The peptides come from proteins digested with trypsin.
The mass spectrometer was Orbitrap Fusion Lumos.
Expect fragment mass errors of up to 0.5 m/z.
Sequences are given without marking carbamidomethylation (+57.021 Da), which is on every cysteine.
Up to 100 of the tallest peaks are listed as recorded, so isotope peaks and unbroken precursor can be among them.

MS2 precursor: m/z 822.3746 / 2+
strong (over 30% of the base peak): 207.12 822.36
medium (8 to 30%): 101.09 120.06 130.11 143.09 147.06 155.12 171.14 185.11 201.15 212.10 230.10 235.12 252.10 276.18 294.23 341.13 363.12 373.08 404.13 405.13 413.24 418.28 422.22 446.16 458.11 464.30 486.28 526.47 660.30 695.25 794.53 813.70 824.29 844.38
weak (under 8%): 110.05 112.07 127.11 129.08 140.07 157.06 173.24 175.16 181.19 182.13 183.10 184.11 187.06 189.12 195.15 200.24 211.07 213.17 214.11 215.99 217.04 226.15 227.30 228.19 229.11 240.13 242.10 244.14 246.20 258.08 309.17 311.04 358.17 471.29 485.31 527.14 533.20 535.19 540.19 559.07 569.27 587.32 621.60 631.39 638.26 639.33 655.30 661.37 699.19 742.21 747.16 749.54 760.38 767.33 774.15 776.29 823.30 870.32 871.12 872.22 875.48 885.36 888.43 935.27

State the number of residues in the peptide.
It has 13 residues.

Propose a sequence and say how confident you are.
SFQTLDQECIQM(+15.99)K (very strong, 99%)

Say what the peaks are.
y1 = 147.06, y2 = 294.23, y3 = 422.22, y4 = 535.19, y5 = 695.25, b2 = 235.12, b3 = 363.12, b4 = 464.30, y1-18 = 129.08, y1-17 = 130.11, y2-18 = 276.18, b2-18 = 217.04, b4-18 = 446.16, a2 = 207.12, p-18^2 = 813.70, immonium F = 120.06

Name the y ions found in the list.
y1, y2, y3, y4 and y5.

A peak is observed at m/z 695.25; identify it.
At m/z 695.25: y5, corresponding to the last 5 residues (CIQMK), charge 1+.

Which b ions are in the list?
b2, b3 and b4.

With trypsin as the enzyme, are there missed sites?
No missed sites.